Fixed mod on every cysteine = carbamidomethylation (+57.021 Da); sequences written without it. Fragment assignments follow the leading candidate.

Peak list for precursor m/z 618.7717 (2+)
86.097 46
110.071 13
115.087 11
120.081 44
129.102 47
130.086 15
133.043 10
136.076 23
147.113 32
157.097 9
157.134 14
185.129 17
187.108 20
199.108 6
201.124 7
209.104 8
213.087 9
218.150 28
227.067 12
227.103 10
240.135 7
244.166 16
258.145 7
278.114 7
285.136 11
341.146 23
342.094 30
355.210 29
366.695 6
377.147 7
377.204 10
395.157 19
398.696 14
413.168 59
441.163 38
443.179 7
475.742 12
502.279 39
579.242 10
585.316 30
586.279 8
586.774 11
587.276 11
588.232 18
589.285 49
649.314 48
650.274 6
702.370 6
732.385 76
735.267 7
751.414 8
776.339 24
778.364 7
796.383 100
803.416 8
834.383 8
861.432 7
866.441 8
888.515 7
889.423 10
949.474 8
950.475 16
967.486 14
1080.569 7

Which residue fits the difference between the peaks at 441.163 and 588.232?
The spacing of 147.069 matches phenylalanine (F), whose residue mass is 147.068.

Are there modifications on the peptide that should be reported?
Yes. Modification(s): cyclisation to pyroglutamate on the N-terminus and oxidation on M6.

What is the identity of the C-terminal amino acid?
K, lysine.

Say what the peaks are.
110.071 (immonium H), 120.081 (immonium F), 129.102 (y1-H2O), 130.086 (y1-NH3), 147.113 (y1), 201.124 (y2-NH3), 218.150 (y2), 227.067 (b2), 342.094 (b3), 355.210 (y3), 366.695 (y6-CH4SO++), 398.696 (y6++), 413.168 (a4), 441.163 (b4), 502.279 (y4), 579.242 (internal FM(+15.99)FH), 585.316 (y5-CH4SO), 586.774 (parent-CH4SO++), 587.276 (parent-CH4SO++ isotope), 588.232 (b5), 649.314 (y5), 732.385 (y6-CH4SO), 735.267 (b6), 796.383 (y6)

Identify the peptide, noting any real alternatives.
(-17.03)-QDDVFM(+15.99)FHAK
Match probability: 99%

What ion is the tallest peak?
Assignment for m/z 796.383: y6, i.e. the last 6 residues (FMFHAK), charge 1+.

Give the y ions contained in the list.
y1, y2, y3, y4, y5 and y6.

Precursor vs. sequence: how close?
That is an error of +0.6 ppm, since the calculated m/z is 618.7713.